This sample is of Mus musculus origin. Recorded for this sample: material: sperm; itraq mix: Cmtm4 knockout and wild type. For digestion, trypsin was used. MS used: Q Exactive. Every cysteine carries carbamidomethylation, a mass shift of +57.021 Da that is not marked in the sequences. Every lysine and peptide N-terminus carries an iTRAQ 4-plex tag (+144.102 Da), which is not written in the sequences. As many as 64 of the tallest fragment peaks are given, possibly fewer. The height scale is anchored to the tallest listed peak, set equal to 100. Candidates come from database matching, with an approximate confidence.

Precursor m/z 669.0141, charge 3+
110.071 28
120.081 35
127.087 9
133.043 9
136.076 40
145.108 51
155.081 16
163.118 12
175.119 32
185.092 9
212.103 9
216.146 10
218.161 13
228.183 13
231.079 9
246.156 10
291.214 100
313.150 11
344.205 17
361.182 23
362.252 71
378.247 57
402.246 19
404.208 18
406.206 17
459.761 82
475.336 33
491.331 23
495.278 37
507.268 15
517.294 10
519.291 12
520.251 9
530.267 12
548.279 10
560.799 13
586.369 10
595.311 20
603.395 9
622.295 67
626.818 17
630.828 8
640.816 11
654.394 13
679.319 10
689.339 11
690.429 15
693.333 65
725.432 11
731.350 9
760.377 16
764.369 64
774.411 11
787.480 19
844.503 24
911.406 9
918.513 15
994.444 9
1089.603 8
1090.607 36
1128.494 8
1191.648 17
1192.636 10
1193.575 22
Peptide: GLSKEDAMCAYISK
Match confidence: 90%
Formula: C78[13C]9H145N20[15N]3O26S2; Calculated mass: 2004.0386 Da; Intensity explained: 34%; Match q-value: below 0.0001; Protein: Acyl-CoA-binding domain-containing protein 7 (Acbd7, Q9D258); Protein positions: 65-78; Measured neutral mass: 2004.020 Da
Peak assignments:
291.214: y1
459.761: b6²⁺
378.247: y2
145.108: cleaved tag
136.076: immonium Y
495.278: b7²⁺
491.331: y3
402.246: b3
918.513: b6
560.799: b8²⁺
654.394: y4
725.432: y5
640.816: b9²⁺
133.043: immonium C(cam)